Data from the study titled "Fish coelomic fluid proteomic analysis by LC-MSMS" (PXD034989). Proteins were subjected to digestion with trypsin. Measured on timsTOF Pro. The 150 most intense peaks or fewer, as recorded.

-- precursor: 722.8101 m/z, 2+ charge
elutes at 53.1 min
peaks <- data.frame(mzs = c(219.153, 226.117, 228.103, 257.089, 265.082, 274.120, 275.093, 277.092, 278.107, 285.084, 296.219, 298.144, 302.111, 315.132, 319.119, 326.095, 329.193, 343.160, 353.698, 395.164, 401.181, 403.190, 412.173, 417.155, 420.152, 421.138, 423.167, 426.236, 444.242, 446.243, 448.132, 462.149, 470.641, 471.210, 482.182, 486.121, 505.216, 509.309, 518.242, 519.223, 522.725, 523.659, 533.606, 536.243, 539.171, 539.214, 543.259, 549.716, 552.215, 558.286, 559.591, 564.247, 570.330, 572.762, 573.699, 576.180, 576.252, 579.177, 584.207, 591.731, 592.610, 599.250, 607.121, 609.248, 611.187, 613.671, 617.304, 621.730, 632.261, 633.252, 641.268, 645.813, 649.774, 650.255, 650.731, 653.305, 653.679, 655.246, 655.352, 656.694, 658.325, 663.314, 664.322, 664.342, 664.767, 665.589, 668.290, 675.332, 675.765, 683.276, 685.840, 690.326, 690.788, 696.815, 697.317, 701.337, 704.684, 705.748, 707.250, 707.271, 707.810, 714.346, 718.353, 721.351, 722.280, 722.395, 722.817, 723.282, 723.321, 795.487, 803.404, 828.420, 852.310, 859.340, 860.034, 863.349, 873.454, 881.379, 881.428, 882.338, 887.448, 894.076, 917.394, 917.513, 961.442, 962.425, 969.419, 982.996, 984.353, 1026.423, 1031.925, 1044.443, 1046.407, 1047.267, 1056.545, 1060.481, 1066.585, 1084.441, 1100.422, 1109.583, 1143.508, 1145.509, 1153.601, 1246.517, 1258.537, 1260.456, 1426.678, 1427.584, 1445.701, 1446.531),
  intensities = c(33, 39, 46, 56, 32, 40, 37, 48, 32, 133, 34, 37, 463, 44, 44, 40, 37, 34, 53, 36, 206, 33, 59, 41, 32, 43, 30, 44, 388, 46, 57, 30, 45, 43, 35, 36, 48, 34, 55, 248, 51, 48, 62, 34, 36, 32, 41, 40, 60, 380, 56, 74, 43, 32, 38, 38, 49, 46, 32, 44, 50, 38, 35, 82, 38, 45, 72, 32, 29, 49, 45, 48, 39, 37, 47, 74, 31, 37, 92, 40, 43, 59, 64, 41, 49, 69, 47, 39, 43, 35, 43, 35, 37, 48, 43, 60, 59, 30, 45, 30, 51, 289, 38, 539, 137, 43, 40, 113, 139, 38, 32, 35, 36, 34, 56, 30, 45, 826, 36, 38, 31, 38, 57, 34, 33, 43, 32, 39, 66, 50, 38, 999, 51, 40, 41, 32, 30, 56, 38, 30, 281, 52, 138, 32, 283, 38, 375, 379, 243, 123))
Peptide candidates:
#1 WDVYC[Carbamidomethyl]YNPEAK 99%
PTMs: carbamidomethylation on C5
Calculated monoisotopic mass: 1443.6129 Da
Error: -5.0 ppm
Matched intensity: 34%
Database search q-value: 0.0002
Residues whose order the peaks leave open: C5-Y6, P8-K11
Explained peaks: 444.242: y4, 558.286: y5, 881.379: y7, 1044.443: y8, 522.725: y8 2+, 1143.508: y9, 1258.537: y10, 302.111: b2, 401.181: b3, 564.247: b4, 426.236: y4-H2O, 1026.423: y8-H2O, 984.353: b7-NH3, 274.120: a2, 423.167: int VYC[Carbamidomethyl]